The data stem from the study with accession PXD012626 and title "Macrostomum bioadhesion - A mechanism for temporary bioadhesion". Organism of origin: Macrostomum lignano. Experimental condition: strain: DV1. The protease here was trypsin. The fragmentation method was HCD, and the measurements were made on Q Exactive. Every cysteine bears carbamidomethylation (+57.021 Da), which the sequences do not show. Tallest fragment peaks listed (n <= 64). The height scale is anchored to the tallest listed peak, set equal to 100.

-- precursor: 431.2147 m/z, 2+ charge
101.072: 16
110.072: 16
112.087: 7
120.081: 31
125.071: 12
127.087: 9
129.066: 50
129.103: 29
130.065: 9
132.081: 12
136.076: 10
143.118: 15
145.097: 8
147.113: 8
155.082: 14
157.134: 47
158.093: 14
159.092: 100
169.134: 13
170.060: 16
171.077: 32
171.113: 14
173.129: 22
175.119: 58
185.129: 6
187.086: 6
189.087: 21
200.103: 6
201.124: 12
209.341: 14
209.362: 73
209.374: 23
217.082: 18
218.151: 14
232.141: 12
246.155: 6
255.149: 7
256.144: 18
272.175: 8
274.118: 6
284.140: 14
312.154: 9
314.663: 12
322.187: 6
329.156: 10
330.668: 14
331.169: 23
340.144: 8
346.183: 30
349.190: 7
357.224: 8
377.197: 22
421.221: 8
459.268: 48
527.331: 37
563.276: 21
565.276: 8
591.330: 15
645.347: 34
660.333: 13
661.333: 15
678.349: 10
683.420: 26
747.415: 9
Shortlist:
#1 TDWLNGR	99%
Elemental formula: C37H56N12O12 | Calculated mass: 860.4141 Da | Error: +0.9 ppm | Explained intensity: 30% | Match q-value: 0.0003 | Precursor neutral mass: 860.415 Da | Order not fixed by the main ion series: T1-D2
Fragment matches: 159.09: imm W; 175.12: y_1+; 459.27: y_4+; 645.35: y_5+; 346.18: y_3+; 189.09: a_2+; 217.08: b_2+; 158.09: y_1-NH3+; 314.66: y_5-NH3++; 232.14: y_2+; 329.16: y_3-NH3+; 112.09: imm R-NH3